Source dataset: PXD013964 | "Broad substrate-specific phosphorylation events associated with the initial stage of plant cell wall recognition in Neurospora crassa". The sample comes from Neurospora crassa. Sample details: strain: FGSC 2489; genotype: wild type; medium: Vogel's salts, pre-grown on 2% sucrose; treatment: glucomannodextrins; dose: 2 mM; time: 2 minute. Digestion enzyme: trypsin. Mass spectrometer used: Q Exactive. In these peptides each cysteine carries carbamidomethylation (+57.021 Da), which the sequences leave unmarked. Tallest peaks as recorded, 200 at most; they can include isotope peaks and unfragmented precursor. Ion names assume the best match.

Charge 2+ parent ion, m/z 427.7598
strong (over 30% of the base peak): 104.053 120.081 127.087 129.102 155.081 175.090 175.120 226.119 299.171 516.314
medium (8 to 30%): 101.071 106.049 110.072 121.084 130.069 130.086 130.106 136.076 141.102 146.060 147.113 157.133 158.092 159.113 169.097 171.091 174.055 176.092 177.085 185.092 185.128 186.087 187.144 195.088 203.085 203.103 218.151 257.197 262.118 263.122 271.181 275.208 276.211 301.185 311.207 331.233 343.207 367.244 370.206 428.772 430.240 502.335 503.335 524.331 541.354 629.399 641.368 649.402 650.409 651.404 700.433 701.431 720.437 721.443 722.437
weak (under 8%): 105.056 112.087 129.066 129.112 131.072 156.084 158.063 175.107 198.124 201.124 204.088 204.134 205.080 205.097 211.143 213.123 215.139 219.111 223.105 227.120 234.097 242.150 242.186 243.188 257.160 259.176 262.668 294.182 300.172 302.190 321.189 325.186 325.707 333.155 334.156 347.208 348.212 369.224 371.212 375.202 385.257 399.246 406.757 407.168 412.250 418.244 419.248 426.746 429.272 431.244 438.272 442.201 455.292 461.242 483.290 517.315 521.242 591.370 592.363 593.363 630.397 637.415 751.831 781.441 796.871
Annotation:
mz,ion
129.102,y1-H2O+
127.087,a2+
155.081,b2+
226.119,b3+
516.314,y5+
299.171,internal IGQ
147.113,y1+
700.433,y7+
130.086,y1-NH3+
629.399,y6+
218.151,y2+
331.233,y3+
370.206,internal AIGQ
101.071,imm Q
701.431,y7+ isotope
198.124,a3+
630.397,y6+ isotope
517.315,y5+ isotope
156.084,b2+ isotope
399.246,y8++
300.172,internal IGQ isotope
419.248,p-NH3++
227.120,b3+ isotope
371.212,internal AIGQ isotope
242.150,internal AIG
321.189,b4-H2O+
201.124,y2-NH3+
Peptide: GPAIGQLAK
Assignment confidence: very strong, 99%
Chemical formula: C38H67N11O11; From protein: Epsin-3 (NCU00725, Q7SEF2); Organism: Neurospora crassa; Precursor neutral mass: 853.505 Da; Residues whose order the peaks leave open: G5-Q6